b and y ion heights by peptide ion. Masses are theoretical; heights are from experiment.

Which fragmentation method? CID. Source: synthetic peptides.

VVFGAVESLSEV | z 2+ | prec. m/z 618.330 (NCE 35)
<peaks>
(199.14 111) = b2
(247.13 62) = y2
(334.16 222) = y3
(346.21 86) = b3
(403.23 49) = b4
(447.24 111) = y4
(474.27 592) = b5
(534.28 543) = y5
(573.34 999) = b6
(663.32 765) = y6
(702.38 555) = b7
(762.39 543) = y7
(789.41 86) = b8
(833.43 25) = y8
(890.45 197) = y9
(902.50 543) = b9
(989.53 284) = b10
(1037.52 74) = y10
(1118.57 641) = b11
(1136.58 12) = y11
</peaks>

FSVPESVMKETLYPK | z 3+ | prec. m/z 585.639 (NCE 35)
<peaks>
(235.11 30) = b2
(554.81 10) = y9²⁺
(567.78 80) = b10²⁺
(598.32 20) = y10²⁺
(711.37 999) = y12²⁺
(760.91 400) = y13²⁺
(804.90 160) = b14²⁺
</peaks>

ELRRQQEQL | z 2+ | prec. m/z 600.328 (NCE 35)
<peaks>
(243.13 33) = b2
(260.16 11) = y2
(342.20 11) = b5²⁺
(389.20 22) = y3
(399.24 22) = b3
(406.23 78) = b6²⁺
(470.75 366) = b7²⁺
(479.26 200) = y7²⁺
(517.26 44) = y4
(534.78 366) = b8²⁺
(535.81 999) = y8²⁺
(555.34 33) = b4
(683.39 22) = b5
(801.42 33) = y6
(940.50 11) = b7
</peaks>

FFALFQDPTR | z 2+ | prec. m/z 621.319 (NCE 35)
<peaks>
(276.17 10) = y2
(295.14 320) = b2
(366.18 480) = b3
(373.22 410) = y3
(382.19 20) = y6²⁺
(438.73 10) = y7²⁺
(474.25 100) = y8²⁺
(479.27 260) = b4
(488.25 290) = y4
(547.79 40) = y9²⁺
(626.33 40) = b5
(754.39 150) = b6
(763.37 999) = y6
(869.42 150) = b7
(876.46 370) = y7
(947.49 719) = y8
(1067.52 30) = b9
(1094.56 10) = y9
</peaks>

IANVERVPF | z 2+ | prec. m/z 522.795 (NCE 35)
<peaks>
(166.09 40) = y1
(185.13 60) = b2
(263.14 779) = y2
(299.17 80) = b3
(362.21 40) = y3
(391.73 20) = b7²⁺
(398.24 110) = b4
(430.73 110) = y7²⁺
(440.26 160) = b8²⁺
(466.25 490) = y8²⁺
(518.31 30) = y4
(647.35 390) = y5
(683.38 60) = b6
(746.42 100) = y6
(782.45 999) = b7
(860.46 200) = y7
(879.50 40) = b8
(931.50 50) = y8
</peaks>

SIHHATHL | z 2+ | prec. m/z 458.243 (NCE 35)
<peaks>
(201.12 40) = b2
(269.16 80) = y2
(289.66 40) = y5²⁺
(338.18 170) = b3
(358.19 999) = y6²⁺
(370.21 120) = y3
(392.70 460) = b7²⁺
(414.73 40) = y7²⁺
(441.25 190) = y4
(475.24 50) = b4
(546.28 40) = b5
(578.30 290) = y5
(647.33 60) = b6
(715.36 110) = y6
(784.38 20) = b7
</peaks>

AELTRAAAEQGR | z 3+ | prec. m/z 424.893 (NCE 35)
<peaks>
(201.09 120) = b2
(280.64 20) = y5²⁺
(314.17 10) = b3
(357.20 50) = b7²⁺
(360.20 30) = y3
(392.72 20) = b8²⁺
(457.24 10) = b9²⁺
(480.25 160) = y9²⁺
(489.24 40) = y4
(521.27 10) = b10²⁺
(536.80 999) = y10²⁺
(560.28 60) = y5
(601.32 30) = y11²⁺
(713.39 20) = b7
</peaks>

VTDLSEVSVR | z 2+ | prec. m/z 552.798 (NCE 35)
<peaks>
(175.12 42) = y1
(201.12 139) = b2
(274.19 111) = y2
(316.15 194) = b3
(338.68 28) = y6²⁺
(361.22 458) = y3
(429.23 347) = b4
(452.74 83) = y8²⁺
(460.29 291) = y4
(503.26 180) = y9²⁺
(516.27 180) = b5
(589.33 361) = y5
(645.31 139) = b6
(676.36 999) = y6
(744.38 305) = b7
(789.45 194) = y7
(831.41 69) = b8
(904.47 902) = y8
(930.48 28) = b9
(1005.52 97) = y9
</peaks>

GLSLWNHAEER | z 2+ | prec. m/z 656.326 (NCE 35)
<peaks>
(258.14 110) = b3
(304.16 390) = y2
(321.15 30) = y5²⁺
(371.23 40) = b4
(378.18 30) = y6²⁺
(433.20 140) = y3
(471.21 270) = y7²⁺
(504.24 320) = y4
(527.76 340) = y8²⁺
(557.31 110) = b5
(569.27 50) = b10²⁺
(571.27 969) = y9²⁺
(627.81 80) = y10²⁺
(641.30 519) = y5
(671.35 20) = b6
(755.34 969) = y6
(808.41 180) = b7
(879.45 120) = b8
(941.42 999) = y7
(1008.49 420) = b9
(1054.51 100) = y8
(1137.53 110) = b10
(1141.54 110) = y9
</peaks>

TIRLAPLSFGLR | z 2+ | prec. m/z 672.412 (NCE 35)
<peaks>
(215.14 54) = b2
(345.22 27) = y3
(371.24 270) = b3
(484.32 108) = b4
(492.29 108) = y4
(528.81 54) = b10²⁺
(555.36 270) = b5
(565.35 189) = y10²⁺
(579.32 81) = y5
(585.36 27) = b11²⁺
(621.89 108) = y11²⁺
(652.41 108) = b6
(692.41 54) = y6
(765.50 162) = b7
(789.46 972) = y7
(852.53 216) = b8
(860.50 675) = y8
(973.58 999) = y9
(999.60 189) = b9
(1056.62 270) = b10
(1169.70 324) = b11
</peaks>